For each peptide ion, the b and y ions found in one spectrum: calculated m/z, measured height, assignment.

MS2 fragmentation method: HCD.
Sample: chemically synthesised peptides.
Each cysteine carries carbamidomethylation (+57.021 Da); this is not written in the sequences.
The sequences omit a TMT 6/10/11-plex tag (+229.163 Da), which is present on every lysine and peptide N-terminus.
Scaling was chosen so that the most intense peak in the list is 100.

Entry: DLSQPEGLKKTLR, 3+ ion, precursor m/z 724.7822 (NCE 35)
175.12  98% y1
288.20  10% y2
345.20  100% b1
389.25  6% y3
458.28  26% b2
545.31  28% b3
637.44  46% y7(2+)
673.37  50% b4
713.92  4% b9(2+)
750.49  38% y9(2+)
814.52  9% y10(2+)
858.03  16% y11(2+)
892.55  6% b10(2+)
899.47  15% b6
943.07  4% b11(2+)
999.61  32% b12(2+)
1273.87  4% y7
1499.97  7% y9

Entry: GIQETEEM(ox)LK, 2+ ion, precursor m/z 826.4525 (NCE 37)
287.19  75% b1
376.28  100% y1
400.28  84% b2
489.36  48% y2
528.33  69% b3
636.40  7% y3
657.38  74% b4
758.42  36% b5
765.44  11% y4
887.47  65% b6
894.48  3% y5
995.53  7% y6
1016.51  90% b7
1124.57  4% y7
1163.55  9% b8
1252.63  4% y8
1276.63  5% b9

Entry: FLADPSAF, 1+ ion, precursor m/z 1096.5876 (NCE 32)
377.24  18% b1
421.21  3% y4
490.32  18% b2
561.36  14% b3
676.39  100% b4
773.44  1% b5
860.47  4% b6
931.51  3% b7

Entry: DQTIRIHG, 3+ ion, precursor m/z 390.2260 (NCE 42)
213.10  55% y2
326.18  6% y3
345.20  100% b1
422.25  59% b5(2+)
473.26  48% b2
482.28  24% y4
547.32  3% b7(2+)
574.30  45% b3
595.37  9% y5
687.39  23% b4
696.42  4% y6

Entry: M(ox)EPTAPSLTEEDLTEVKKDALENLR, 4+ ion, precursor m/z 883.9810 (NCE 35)
175.12  25% y1
377.21  10% b1
402.25  18% y3
506.25  37% b2
531.29  6% y4
548.68  6% y10(3+)
594.35  7% y8(2+)
625.38  11% y12(3+)
644.37  6% y5
663.07  29% y13(3+)
701.41  8% y14(3+)
704.35  25% b4
715.41  67% y6
744.43  5% y15(3+)
772.98  15% y9(2+)
775.39  100% b5
787.44  11% y16(3+)
821.12  15% y17(3+)
822.51  22% y10(2+)
830.44  8% y7
858.82  8% y18(3+)
887.04  14% y11(2+)
920.18  30% y20(3+)
937.56  39% y12(2+)
943.86  9% y21(3+)
959.47  25% b7
977.54  5% y22(3+)
994.10  43% y13(2+)
1009.89  7% y23(3+)
1051.61  42% y14(2+)
1072.55  12% b8
1116.14  44% y15(2+)
1180.66  36% y16(2+)
1231.18  63% y17(2+)
1287.72  13% y18(2+)
1331.24  21% y19(2+)
1379.77  36% y20(2+)

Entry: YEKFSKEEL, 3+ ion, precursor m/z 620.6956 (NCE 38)
132.10  10% y1
393.23  81% b1
440.27  60% b3(2+)
513.80  50% b4(2+)
522.28  96% b2
557.32  29% b5(2+)
669.91  100% y7(2+)
734.43  98% y8(2+)
747.45  35% y4
834.48  69% y5
981.55  42% y6

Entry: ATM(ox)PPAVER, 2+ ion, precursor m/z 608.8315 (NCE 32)
175.12  100% y1
301.21  43% b1
304.16  4% y2
334.69  2% y6(2+)
402.26  30% b2
474.27  2% y4
549.29  53% b3
571.32  8% y5
646.34  3% b4
668.37  60% y6
814.43  11% b6
913.50  12% b7
916.46  13% y8
1042.54  15% b8

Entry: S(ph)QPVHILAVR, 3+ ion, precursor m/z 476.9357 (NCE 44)
175.12  90% y1
274.19  8% y2
345.22  27% y3
354.73  15% y6(2+)
397.17  22% b1
429.71  11% b5(2+)
458.31  100% y4
486.25  3% b6(2+)
525.23  30% b2
571.39  77% y5
622.28  3% b3
708.45  43% y6
721.35  26% b4
807.52  5% y7
904.57  4% y8

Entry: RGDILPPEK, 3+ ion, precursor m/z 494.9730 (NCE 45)
193.64  2% b1(2+)
222.15  1% b2(2+)
279.66  100% b3(2+)
301.69  7% y3(2+)
336.21  6% b4(2+)
350.22  3% y4(2+)
376.28  22% y1
386.27  5% b1
392.75  2% b5(2+)
441.27  1% b6(2+)
443.29  1% b2
505.32  14% y2
558.32  31% b3
602.37  29% y3
671.40  9% b4
699.42  9% y4
784.49  3% b5

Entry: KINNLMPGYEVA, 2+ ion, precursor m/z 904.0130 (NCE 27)
189.12  3% y2
481.23  1% y4
586.86  100% b6(2+)
635.30  73% y6
663.90  21% b8(2+)
700.51  4% b2
745.43  29% b9(2+)
766.34  8% y7
809.96  86% b10(2+)
814.56  2% b3
859.49  47% b11(2+)
928.60  6% b4
1041.68  19% b5
1172.72  68% b6
1326.80  1% b8
1489.86  1% b9

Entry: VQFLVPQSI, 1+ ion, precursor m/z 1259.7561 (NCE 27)
329.24  2% b1
444.25  5% y4
457.30  4% b2
543.31  1% y5
604.37  7% b3
717.45  28% b4
816.52  100% b5
1041.63  3% b7
1128.66  2% b8